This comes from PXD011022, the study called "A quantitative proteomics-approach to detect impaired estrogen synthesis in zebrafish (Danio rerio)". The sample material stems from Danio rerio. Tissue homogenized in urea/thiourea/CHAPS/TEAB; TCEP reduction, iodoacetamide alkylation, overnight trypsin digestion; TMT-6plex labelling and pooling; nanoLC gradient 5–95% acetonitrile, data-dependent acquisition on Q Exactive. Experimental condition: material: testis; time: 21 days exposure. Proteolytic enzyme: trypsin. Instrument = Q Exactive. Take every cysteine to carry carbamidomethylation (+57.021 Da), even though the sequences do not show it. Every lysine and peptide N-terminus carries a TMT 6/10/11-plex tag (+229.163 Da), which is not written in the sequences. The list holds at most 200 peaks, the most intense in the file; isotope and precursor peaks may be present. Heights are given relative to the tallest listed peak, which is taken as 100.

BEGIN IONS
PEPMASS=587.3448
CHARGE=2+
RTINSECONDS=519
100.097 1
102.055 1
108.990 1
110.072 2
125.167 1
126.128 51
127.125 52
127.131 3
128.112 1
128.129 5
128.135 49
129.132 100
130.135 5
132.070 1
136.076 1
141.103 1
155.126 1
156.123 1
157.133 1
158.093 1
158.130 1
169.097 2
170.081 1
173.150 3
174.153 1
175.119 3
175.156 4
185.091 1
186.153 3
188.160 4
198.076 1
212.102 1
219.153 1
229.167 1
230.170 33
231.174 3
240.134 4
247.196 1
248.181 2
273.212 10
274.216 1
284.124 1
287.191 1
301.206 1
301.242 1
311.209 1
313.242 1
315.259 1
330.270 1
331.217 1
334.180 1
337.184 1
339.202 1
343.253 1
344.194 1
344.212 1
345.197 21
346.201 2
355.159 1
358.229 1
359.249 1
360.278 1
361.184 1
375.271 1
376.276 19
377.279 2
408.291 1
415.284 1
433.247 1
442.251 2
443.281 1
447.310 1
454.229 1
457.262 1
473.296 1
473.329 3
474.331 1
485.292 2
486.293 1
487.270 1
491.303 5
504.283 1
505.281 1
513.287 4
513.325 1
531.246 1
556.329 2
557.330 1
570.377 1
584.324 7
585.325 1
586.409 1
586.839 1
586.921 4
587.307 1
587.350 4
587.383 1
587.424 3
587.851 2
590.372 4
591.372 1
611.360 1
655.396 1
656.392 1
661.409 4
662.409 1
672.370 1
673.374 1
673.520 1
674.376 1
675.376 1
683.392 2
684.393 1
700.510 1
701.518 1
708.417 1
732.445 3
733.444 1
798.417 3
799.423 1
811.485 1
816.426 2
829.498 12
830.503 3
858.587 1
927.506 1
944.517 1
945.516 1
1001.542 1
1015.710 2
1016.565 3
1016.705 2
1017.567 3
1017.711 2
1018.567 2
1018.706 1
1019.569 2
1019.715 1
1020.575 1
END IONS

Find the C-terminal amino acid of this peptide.
K (lysine).

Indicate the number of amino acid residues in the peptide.
The peptide is 7 residues long.

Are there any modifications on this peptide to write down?
The answer is no.

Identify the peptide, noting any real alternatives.
DPAAVDK (99%)

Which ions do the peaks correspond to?
reporter (129.13) | reporter (127.13) | reporter (126.13) | reporter (128.14) | cleaved tag (230.17) | b1 (345.20) | y1 (376.28) | y6 (829.50) | b4 (584.32) | y2 (491.30) | reporter (130.14) | reporter (128.13) | precursor++ (587.35) | b3 (513.29) | int(PAA) (240.13) | y4 (661.41) | y3 (590.37) | b6 (798.42) | y6 iso1 (830.50) | y5 (732.45) | reporter (127.13) | cleaved tag iso1 (231.17) | a4 (556.33) | b5 (683.39) | int(PA) (169.10) | a3 (485.29) | precursor++ iso1 (587.85) | y1 iso1 (377.28) | b2 (442.25) | b1 iso1 (346.20) | int(PAAVD) (454.23) | int(PA-CO) (141.10) | b6 iso1 (799.42) | b4 iso1 (585.33) | a5 (655.40) | int(PAAV) (339.20) | y3 iso1 (591.37) | b5 iso1 (684.39) | y5 iso1 (733.44) | y6-H2O (811.49) | y4 iso1 (662.41) | a4 iso1 (557.33) | y2-H2O (473.30) | y1-NH3 (359.25) | a3 iso1 (486.29)

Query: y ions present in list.
y1, y2, y3, y4, y5 and y6.

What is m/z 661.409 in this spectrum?
Identity of m/z 661.409: y4 - the last 4 residues (AVDK), charge 1+.

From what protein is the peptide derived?
Protein S100 (s100a10b, Q7ZVA4), residues 51 to 57.